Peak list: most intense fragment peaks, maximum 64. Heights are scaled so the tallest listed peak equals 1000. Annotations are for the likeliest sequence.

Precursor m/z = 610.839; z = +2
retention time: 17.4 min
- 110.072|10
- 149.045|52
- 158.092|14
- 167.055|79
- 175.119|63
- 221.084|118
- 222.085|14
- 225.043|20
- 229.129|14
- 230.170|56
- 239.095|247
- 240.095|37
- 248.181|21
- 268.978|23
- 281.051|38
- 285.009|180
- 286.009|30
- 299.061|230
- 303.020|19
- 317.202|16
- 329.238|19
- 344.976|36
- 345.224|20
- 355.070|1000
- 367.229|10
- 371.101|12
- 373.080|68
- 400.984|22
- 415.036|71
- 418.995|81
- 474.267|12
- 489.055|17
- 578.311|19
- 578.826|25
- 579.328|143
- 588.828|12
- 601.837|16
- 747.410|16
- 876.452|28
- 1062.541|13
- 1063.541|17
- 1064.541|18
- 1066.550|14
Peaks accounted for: {"175.119": "y1 +R", "345.224": "y3 +VA", "474.267": "y4 +E", "317.202": "b1 +[TMT6plex]-S", "747.410": "b5", "876.452": "b6 +E", "158.092": "y1-17", "229.129": "y2-17", "601.837": "parent-18^2", "230.170": "whole tag"}
Interpretation: [TMT6plex]-SLSTEEVAR, 70%
Measured neutral mass: 1219.663 Da

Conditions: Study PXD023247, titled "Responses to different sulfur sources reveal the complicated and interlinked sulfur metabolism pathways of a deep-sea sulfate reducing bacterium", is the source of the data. organism=Oceanidesulfovibrio marinus. Sample conditions: run type: fraction series; strain: CS1; material: cells. Protein digestion was performed with trypsin. Recorded with HCD fragmentation (instrument: Q Exactive Plus).